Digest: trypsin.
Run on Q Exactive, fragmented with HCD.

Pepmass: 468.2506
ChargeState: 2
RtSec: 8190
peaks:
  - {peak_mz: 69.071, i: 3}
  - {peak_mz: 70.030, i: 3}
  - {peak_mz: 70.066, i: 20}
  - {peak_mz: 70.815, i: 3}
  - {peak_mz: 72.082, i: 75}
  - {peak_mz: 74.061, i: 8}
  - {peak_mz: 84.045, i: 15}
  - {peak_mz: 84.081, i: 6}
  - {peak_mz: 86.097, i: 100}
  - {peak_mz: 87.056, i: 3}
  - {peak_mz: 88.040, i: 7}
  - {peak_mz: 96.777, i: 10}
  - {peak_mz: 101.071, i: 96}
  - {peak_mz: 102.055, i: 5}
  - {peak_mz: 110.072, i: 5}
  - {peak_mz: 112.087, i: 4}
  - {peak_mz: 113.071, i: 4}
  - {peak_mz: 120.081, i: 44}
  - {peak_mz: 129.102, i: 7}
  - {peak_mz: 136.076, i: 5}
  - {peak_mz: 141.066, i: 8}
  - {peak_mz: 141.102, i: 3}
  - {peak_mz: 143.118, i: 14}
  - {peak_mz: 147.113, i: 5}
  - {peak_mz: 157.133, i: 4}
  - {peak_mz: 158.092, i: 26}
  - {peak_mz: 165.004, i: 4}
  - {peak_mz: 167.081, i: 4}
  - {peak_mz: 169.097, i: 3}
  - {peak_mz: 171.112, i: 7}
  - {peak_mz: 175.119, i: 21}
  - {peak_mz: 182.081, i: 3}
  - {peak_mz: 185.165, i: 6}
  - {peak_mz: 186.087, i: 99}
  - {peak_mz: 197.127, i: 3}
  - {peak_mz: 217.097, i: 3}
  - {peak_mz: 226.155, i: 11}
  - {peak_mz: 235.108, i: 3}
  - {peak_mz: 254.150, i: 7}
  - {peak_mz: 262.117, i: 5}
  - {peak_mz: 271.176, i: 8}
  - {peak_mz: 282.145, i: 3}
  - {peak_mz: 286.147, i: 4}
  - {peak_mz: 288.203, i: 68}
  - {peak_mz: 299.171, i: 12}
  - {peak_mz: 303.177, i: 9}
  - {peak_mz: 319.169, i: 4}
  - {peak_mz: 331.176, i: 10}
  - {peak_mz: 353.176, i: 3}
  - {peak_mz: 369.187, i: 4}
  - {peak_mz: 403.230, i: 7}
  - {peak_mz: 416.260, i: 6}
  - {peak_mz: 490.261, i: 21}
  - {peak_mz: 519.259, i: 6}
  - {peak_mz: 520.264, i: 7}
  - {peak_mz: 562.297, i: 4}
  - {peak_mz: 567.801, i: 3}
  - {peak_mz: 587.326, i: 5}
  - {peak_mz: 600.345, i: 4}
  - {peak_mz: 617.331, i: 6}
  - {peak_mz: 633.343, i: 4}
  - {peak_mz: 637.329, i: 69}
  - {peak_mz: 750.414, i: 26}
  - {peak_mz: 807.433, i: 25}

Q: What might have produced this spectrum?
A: [Carbamidomethyl]-AGIFSDLR
Conf.: 0.85

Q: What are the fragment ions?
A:
mz,ion
86.097,immonium L/I
88.040,immonium D
101.071,a1
112.087,immonium R-NH3
120.081,immonium F
143.118,internal-GI-CO
158.092,a2
171.112,internal-GI
175.119,y1
186.087,b2
217.097,internal-FS-H2O
235.108,internal-FS
271.176,a3
288.203,y2
299.171,b3
319.169,y5++
403.230,y3
490.261,y4
637.329,y5
750.414,y6
807.433,y7

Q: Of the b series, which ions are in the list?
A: b2 and b3.